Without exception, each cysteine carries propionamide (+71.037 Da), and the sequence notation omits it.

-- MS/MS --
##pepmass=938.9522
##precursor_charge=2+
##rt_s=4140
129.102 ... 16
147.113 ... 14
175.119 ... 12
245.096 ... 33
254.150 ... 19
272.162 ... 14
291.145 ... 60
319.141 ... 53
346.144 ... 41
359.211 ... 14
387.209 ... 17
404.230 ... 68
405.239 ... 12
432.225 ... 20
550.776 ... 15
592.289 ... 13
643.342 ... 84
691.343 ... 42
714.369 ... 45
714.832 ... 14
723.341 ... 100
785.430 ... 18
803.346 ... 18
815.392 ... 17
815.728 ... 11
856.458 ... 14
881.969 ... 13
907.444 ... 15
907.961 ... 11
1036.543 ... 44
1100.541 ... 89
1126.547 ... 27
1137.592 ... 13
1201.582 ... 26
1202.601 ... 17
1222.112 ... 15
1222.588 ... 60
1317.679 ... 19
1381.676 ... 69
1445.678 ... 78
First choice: GGGFLPM(+15.99)TPM(+15.99)AAAPEGNVK (99%)
Modifications: oxidation on M7 and oxidation on M10
Formula: C81H129N21O26S2
Bond coverage: 7 of 18
From protein: Inositol 1,4,5-trisphosphate-gated calcium channel ITPR1 (ITPR1, Q14643)
Neutral mass: 1875.890 Da
Order taken from the database: G1-F4, P6-M7, P9-M10, P14-V18
Peak identities: 129.102 (y1-H2O) | 147.113 (y1) | 245.096 (PM(+15.99) internal) | 291.145 (a4) | 319.141 (b4) | 346.144 (PM(+15.99)T internal) | 404.230 (a5) | 432.225 (b5) | 550.776 (y11(2+)) | 592.289 (y12-H2O(2+)) | 643.342 (y6) | 691.343 (y14-CH4SO(2+)) | 714.832 (y14-NH3(2+)) | 723.341 (y14(2+)) | 856.458 (y9) | 1036.543 (y11-CH4SO) | 1100.541 (y11) | 1137.592 (y12-CH4SO) | 1201.582 (y12) | 1381.676 (y14-CH4SO) | 1445.678 (y14)

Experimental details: Sample: Homo sapiens. Enzyme: trypsin. Precursors were fragmented using HCD; instrument: Q Exactive HF.